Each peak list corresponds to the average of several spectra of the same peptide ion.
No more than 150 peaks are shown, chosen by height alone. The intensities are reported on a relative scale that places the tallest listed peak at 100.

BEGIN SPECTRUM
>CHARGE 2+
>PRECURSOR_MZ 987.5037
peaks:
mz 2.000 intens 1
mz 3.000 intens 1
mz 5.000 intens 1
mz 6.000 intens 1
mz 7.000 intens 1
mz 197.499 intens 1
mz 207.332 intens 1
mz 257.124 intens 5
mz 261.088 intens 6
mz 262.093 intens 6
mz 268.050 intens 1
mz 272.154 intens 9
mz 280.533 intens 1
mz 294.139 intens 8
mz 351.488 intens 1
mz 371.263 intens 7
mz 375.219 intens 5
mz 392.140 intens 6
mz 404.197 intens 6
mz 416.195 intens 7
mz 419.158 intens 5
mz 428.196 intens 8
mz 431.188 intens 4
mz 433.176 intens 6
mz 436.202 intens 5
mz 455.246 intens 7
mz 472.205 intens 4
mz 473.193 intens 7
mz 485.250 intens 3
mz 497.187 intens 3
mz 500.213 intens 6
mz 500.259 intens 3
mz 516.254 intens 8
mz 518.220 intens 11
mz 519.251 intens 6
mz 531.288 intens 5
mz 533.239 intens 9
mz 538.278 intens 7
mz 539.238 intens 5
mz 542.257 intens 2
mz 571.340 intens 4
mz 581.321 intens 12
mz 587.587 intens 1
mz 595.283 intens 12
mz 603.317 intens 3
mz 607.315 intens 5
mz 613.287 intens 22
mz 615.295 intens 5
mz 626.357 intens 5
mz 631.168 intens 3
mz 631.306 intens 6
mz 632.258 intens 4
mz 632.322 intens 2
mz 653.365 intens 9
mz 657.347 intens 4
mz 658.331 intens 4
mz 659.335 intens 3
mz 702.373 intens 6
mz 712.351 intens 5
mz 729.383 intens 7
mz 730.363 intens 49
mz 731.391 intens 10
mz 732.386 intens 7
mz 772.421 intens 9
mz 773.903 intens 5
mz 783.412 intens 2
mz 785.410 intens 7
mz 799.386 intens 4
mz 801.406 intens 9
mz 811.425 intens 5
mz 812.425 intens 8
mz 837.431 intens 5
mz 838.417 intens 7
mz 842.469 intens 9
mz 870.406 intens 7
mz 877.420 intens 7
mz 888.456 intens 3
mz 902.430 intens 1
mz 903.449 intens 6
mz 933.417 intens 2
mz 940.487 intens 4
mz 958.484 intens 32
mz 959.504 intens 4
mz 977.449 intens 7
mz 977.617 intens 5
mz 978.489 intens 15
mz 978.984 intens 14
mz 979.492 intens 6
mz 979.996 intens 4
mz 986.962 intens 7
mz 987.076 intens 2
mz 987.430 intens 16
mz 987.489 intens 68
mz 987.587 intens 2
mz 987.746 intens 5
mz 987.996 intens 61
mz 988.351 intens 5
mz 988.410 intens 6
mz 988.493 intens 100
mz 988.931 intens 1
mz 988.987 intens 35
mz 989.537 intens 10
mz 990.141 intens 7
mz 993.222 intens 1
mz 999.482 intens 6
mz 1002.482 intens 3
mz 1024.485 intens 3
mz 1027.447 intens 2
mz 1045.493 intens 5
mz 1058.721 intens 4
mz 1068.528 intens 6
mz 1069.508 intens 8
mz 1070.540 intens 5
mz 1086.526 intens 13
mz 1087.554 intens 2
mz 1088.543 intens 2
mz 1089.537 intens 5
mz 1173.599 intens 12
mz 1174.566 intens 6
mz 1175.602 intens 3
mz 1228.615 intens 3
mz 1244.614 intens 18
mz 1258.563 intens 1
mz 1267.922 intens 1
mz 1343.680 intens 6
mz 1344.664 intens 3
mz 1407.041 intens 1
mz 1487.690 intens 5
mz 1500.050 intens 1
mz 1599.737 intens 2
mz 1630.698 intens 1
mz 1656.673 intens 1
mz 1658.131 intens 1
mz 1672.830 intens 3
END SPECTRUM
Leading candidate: AVMESLVASQFGEHILDK
Confidence: secure
Monoisotopic mass: 1972.9928 Da | Backbone bonds with an ion: 11 of 17 | Order taken from the database: A1-V2, G12-I15, L16-K18
Labelled peaks:
261.088	int(ME)
375.219	y3
431.188	b4
500.213	b5-H2O
518.220	b5
603.317	a6
613.287	b6-H2O
631.306	b6
702.373	a7
712.351	b7-H2O
730.363	b7
772.421	y14^2+
783.412	b8-H2O
801.406	b8
811.425	y7
870.406	b9-H2O
888.456	b9
902.430	y16^2+
940.487	y8-H2O
958.484	y8
978.489	precursor-H2O^2+
978.984	precursor-H2O^2+ isotope
979.492	precursor-H2O^2+ 2nd isotope
979.996	precursor-H2O^2+ 3rd isotope
987.489	precursor^2+
987.996	precursor^2+ isotope
988.493	precursor^2+ 2nd isotope
988.987	precursor^2+ 3rd isotope
999.482	b10-NH3
1068.528	y9-H2O
1069.508	y9-NH3
1086.526	y9
1173.599	y10
1244.614	y11
1343.680	y12
1344.664	y12 isotope
1599.737	b15
1672.830	y15

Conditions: The origin of the sample is Zea mays. The peptide ions were fragmented by CID.